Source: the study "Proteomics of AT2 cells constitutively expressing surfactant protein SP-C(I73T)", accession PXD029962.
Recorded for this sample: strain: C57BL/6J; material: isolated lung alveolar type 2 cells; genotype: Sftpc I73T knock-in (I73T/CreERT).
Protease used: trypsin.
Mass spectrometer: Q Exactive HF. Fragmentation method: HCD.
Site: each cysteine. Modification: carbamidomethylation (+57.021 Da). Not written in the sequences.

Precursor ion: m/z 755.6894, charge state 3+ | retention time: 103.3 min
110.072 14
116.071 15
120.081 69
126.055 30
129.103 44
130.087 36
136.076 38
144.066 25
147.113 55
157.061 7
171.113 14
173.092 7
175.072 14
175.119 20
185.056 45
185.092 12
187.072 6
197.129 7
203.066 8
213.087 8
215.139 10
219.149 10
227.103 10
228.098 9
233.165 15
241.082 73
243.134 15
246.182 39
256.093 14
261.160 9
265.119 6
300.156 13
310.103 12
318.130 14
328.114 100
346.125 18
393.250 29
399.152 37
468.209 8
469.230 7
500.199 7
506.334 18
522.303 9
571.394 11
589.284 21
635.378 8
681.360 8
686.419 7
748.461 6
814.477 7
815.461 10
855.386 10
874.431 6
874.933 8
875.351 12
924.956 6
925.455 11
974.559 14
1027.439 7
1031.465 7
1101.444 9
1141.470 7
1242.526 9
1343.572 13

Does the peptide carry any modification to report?
Yep: acetylation on the N-terminus.

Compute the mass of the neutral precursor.
Mass (neutral) 2264.046 Da, computed as (m/z − 1.00728) × 3.

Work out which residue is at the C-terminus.
It is lysine (K).

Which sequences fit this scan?
(ac)-TDSATTNGDDRDPEIELFVK
Probability correct: 0.99

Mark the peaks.
147.113 (y1), 246.182 (y2), 393.250 (y3), 197.129 (y3++), 506.334 (y4), 635.378 (y5), 748.461 (y6), 974.559 (y8), 874.431 (y15++), 924.956 (y16++), 144.066 (b1), 346.125 (b3), 129.103 (y1-H2O), 130.087 (y1-NH3), 241.082 (b2-H2O), 328.114 (b3-H2O), 399.152 (b4-H2O), 500.199 (b5-H2O), 116.071 (a1), 318.130 (a3), 173.092 (internal-AT), 175.072 (internal-DS-CO), 185.056 (internal-DS-H2O), 185.092 (internal-DP-CO), 203.066 (internal-DS), 213.087 (internal-DP), 215.139 (internal-EI-CO), 227.103 (internal-PE), 233.165 (internal-LF-CO), 243.134 (internal-EI), 261.160 (internal-LF), 469.230 (internal-PEIE), 120.081 (immonium F), 874.933 (y15++ iso1), 925.455 (y16++ iso1)

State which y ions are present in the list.
y1, y2, y3, y4, y5, y6, y8, y15 and y16.